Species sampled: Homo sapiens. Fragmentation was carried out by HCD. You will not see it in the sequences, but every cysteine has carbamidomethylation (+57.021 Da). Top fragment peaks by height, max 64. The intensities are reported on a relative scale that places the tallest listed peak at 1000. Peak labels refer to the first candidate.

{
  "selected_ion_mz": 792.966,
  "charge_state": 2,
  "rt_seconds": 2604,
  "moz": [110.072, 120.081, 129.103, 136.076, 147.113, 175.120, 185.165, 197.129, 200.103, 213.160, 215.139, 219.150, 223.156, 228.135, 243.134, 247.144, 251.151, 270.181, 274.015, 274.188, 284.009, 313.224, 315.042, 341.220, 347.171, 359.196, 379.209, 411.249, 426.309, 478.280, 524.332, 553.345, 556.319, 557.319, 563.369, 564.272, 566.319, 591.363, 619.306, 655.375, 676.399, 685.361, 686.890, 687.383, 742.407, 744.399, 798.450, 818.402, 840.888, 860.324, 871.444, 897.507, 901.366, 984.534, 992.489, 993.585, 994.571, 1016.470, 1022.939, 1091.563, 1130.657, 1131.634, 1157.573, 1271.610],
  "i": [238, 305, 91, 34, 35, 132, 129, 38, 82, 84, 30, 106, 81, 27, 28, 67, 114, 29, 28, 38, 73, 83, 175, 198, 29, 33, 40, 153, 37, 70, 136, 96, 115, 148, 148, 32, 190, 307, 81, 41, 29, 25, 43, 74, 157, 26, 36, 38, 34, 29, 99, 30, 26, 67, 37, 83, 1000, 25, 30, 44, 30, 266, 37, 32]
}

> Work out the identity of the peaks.
y1 +R at 175.120; y5 at 556.319; y6 +Q[Deamidated] at 685.361; y7 +I at 798.450; y9 +PV at 994.571; y10 +H at 1131.634; y10^2+ at 566.319; y13^2+ +GAI at 686.890; b2 +IV at 213.160; b3 +G at 270.181; b4 +A at 341.220; b6 +IH at 591.363; a2 at 185.165; a4 at 313.224; a6 at 563.369; int PV at 197.129; int IQ[Deamidated]-CO at 215.139; int IH-CO at 223.156; int VGA at 228.135; int IQ[Deamidated] at 243.134; int IH at 251.151; int GAIH at 379.209; immonium H at 110.072

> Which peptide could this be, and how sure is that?
IVGAIHPVIQ[Deamidated]PVGQR 0.98

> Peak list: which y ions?
y1, y5, y6, y7, y9, y10 and y13.

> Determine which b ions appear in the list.
b2, b3, b4 and b6.

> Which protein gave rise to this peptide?
Raftlin-2 (RFTN2, Q52LD8), residues 75 to 89.